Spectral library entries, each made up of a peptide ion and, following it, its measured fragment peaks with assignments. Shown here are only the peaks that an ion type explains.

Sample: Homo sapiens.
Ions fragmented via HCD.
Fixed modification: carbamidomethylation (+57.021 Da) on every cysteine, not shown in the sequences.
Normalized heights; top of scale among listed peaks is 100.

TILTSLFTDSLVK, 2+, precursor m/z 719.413
120.081 11 F immonium
129.102 3 y1-H2O
130.086 3 y1-NH3
147.112 5 y1
187.144 100 a2
197.128 4 b2-H2O
199.180 2 IL-CO internal
215.138 60 b2
227.175 3 IL internal
249.125 2 FT internal
328.222 10 b3
446.295 11 y4
505.285 3 y9^2
561.320 2 y5
662.367 10 y6
809.441 19 y7
922.520 5 y8
1009.555 30 y9
1110.605 22 y10
1223.685 29 y11
Conf.: 0.99

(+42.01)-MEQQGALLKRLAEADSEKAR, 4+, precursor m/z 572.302
101.071 30 Q immonium
102.055 49 E immonium
104.053 59 M immonium
129.066 33 GA internal
146.063 100 a1
174.058 66 b1
175.119 15 y1
240.098 53 EQ-H2O internal
242.149 6 GAL internal
246.155 14 y2
258.108 18 EQ internal
295.668 27 y5^2
303.102 14 b2
374.252 25 y3
388.697 8 y7^2
496.281 11 y13^3
533.976 22 y14^3
557.656 6 y15^3
576.663 78 y16^3
590.326 31 y5
619.346 16 y17^3
623.327 17 y11^2
687.375 51 y12^2
705.042 14 y19^3
705.362 18 y6
743.915 50 y13^2
776.385 15 y7
791.953 6 y14-NH3^2
800.466 40 y14^2
835.972 12 y15^2
864.491 52 y16^2
905.430 13 y8
919.998 16 y17-NH3^2
928.520 27 y17^2
Conf.: 0.99